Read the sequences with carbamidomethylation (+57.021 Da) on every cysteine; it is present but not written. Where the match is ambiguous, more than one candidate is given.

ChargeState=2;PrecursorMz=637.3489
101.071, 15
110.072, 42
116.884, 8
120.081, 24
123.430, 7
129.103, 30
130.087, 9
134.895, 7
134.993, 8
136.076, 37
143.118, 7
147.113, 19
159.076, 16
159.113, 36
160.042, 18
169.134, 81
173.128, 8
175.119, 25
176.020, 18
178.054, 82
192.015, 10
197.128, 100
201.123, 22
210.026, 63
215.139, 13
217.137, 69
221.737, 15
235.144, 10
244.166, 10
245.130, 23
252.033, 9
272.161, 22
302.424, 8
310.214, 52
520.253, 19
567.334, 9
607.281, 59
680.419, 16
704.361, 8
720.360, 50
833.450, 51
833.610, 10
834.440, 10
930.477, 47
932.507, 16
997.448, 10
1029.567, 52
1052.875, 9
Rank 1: MIPVILSGGSGSR
Confidence: 0.99
Other candidates: -
Mods: none | Theoretical neutral mass: 1272.6860 Da | Error: -2.2 ppm | Matched intensity: 32% | Cleavages seen: 7 of 12 | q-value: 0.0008
Assigned peaks: 175.119 (y1+); 217.137 (a2+); 245.130 (b2+); 310.214 (int(IPV)); 520.253 (y6+); 607.281 (y7+); 720.360 (y8+); 833.450 (y9+); 932.507 (y10+); 1029.567 (y11+)

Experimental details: Proteins were cut into peptides with trypsin. Instrument: Orbitrap Fusion. Where isotope peaks gave a fragment's charge, it was converted to its singly charged m/z.